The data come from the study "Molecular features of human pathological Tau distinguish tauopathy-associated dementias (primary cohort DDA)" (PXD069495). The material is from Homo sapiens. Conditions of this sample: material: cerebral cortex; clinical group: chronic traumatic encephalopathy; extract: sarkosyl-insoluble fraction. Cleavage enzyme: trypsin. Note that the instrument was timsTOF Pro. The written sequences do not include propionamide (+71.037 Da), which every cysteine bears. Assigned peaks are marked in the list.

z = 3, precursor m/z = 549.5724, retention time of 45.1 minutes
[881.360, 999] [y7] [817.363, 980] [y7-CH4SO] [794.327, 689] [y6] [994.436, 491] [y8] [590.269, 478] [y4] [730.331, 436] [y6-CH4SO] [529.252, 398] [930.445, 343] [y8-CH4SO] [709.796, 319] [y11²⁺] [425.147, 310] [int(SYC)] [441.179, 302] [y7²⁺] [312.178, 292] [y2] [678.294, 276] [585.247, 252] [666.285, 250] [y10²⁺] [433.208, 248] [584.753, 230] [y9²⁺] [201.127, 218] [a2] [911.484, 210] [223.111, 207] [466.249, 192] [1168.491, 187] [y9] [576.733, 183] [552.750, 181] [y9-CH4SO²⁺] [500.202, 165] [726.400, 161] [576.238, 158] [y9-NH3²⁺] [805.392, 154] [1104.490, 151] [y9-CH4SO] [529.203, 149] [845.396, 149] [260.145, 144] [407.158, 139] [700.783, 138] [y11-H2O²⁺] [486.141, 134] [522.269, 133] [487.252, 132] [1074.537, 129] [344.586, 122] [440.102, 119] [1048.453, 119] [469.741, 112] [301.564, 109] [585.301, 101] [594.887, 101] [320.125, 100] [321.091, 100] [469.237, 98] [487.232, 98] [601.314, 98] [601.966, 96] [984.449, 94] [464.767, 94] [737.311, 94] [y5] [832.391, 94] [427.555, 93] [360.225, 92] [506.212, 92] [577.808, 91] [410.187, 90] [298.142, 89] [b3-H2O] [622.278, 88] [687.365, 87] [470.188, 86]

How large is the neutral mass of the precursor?
The calculation (m/z − 1.00728) × 3 returns 1645.695 Da.

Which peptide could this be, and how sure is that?
DLSYCLSGM[Oxidation]YDHR (very strong)

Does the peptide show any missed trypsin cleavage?
Missed cleavages: none.

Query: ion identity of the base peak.
Assignment for m/z 881.360: y7, i.e. the last 7 residues (SGMYDHR), charge 1+.